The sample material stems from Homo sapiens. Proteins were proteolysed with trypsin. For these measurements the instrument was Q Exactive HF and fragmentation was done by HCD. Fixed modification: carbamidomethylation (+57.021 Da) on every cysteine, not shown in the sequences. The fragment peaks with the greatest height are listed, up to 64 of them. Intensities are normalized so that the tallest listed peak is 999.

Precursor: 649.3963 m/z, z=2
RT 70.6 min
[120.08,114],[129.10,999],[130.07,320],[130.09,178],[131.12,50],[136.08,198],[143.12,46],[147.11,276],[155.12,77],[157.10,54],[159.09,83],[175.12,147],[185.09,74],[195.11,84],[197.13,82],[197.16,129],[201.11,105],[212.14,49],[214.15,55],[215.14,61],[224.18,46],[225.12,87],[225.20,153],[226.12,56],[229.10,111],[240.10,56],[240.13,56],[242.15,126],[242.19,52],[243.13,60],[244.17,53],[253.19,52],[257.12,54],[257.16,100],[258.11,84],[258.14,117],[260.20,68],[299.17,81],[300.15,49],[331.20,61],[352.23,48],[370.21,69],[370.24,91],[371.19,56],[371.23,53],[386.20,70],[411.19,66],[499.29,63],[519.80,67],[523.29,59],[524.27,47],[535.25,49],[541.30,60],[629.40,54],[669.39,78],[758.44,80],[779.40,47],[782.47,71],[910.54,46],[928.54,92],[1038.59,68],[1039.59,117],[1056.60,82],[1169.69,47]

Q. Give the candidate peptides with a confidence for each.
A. KIQGLELQQIK
ID confidence: near certain
Next best: n/a

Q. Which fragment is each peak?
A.
y1-H2O	129.10
y1-NH3	130.09
y1	147.11
b2-H2O	224.18
b2	242.19
y2	260.20
int. IQG	299.17
int. GLE	300.15
b3-H2O	352.23
int. LQQ	370.21
b3	370.24
int. ELQ	371.19
y3-NH3	371.23
y4-NH3	499.29
b9++	519.80
y5	629.40
b6	669.39
y6	758.44
b7	782.47
b8	910.54
y8	928.54
b9	1038.59
y9-NH3	1039.59
y9	1056.60
y10	1169.69

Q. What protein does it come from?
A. PX domain-containing protein kinase-like protein (PXK, Q7Z7A4), residues 256 to 266.

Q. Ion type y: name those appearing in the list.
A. y1, y2, y5, y6, y8, y9 and y10.

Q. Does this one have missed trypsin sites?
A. Cleavage was missed after K1, for a total of 1.

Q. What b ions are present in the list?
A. b2, b3, b6, b7, b8 and b9.